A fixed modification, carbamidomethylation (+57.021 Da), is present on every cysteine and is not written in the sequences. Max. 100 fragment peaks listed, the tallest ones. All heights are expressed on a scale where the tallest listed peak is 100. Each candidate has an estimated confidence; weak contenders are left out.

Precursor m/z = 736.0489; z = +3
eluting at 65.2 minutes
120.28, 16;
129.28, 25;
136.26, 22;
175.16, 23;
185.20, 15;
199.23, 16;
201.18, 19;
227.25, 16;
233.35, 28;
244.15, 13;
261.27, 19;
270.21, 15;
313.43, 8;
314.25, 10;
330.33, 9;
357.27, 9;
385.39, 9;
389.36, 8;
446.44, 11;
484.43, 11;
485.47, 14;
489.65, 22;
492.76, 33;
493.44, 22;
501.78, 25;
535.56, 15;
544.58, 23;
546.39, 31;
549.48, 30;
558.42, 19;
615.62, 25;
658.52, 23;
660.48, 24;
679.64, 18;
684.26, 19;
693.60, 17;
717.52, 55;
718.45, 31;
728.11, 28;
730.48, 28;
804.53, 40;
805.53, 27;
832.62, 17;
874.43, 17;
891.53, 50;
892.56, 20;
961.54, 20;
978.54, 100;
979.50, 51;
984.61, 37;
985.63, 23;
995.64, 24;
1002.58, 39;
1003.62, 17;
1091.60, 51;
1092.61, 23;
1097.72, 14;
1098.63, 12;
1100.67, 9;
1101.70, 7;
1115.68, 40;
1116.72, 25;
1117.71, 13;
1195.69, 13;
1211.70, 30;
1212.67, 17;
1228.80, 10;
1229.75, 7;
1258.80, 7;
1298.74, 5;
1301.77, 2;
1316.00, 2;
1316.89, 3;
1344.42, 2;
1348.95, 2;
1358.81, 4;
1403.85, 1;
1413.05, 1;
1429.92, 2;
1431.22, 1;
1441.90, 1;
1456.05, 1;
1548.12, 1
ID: STVEKELQSIISSSGNGSLNR (very high)
Mods: none
Molecular formula: C90H156N28O36
Monoisotopic mass: 2205.1237 Da
Mass error: +0.5 ppm
Cleavages seen: 9 of 20
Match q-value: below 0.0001
Stretches of unproven order: S1-S9, G17-N20
Ion assignments: 175.16 = y1; 270.21 = b3-H2O; 385.39 = y3-NH3 or b7-H2O++; 389.36 = a4; 446.44 = y9++; 501.78 = b9++; 546.39 = y5; 549.48 = b10-H2O++; 558.42 = b10++; 658.52 = b12++; 660.48 = y6; 717.52 = y7; 718.45 = y7 isotope; 730.48 = prec-H2O+++; 804.53 = y8; 891.53 = y9; 892.56 = y9 isotope; 961.54 = y10-NH3; 978.54 = y10; 979.50 = y10 isotope; 984.61 = b9-H2O; 985.63 = b9-H2O isotope; 1002.58 = b9; 1003.62 = b9 isotope; 1091.60 = y11; 1092.61 = y11 isotope; 1115.68 = b10; 1116.72 = b10 isotope; 1211.70 = b11-NH3; 1212.67 = b11-NH3 isotope; 1228.80 = b11; 1229.75 = b11 isotope; 1298.74 = b12-NH3

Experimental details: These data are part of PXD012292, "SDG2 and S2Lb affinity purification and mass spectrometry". Source organism: Arabidopsis thaliana. Conditions of this sample: material: seedlings; time: 10 days old. Proteins were cut into peptides with trypsin. The measurements were made on Orbitrap Fusion. MS2 resolution: low (0.5 m/z tolerance).